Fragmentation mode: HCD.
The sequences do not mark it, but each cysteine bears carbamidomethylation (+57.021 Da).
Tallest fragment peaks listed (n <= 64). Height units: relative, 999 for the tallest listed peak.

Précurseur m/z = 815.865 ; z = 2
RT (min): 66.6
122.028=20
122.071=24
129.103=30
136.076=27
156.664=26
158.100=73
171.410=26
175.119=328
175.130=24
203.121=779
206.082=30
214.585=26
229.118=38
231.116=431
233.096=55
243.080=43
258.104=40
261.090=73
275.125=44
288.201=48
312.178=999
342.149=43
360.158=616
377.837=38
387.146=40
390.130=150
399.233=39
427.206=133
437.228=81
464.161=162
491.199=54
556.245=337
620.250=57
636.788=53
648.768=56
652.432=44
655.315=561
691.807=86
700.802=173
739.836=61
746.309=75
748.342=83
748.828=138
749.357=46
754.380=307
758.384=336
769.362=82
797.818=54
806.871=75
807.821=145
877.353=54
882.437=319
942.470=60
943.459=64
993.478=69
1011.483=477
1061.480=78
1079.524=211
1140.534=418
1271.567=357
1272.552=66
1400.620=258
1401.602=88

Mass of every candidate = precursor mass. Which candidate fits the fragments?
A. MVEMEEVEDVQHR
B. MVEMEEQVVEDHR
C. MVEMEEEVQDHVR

B, sequence MVEMEEQVVEDHR.

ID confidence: secure
Fragment ions: y1 175.119; a2 203.121; int. VE 229.118; b2 231.116; int. EM-CO 233.096; int. EM-H2O 243.080; int. EM 261.090; y2 312.178; b3-H2O 342.149; b3 360.158; int. EME 390.130; y3 427.206; b4 491.199; y4 556.245; b5 620.250; y5 655.315; y11-H2O++ 691.807; y11++ 700.802; y6 754.380; parent-H2O++ 806.871; b7 877.353; y7 882.437; y8-H2O 993.478; y8 1011.483; y9 1140.534; y10 1271.567; y11 1400.620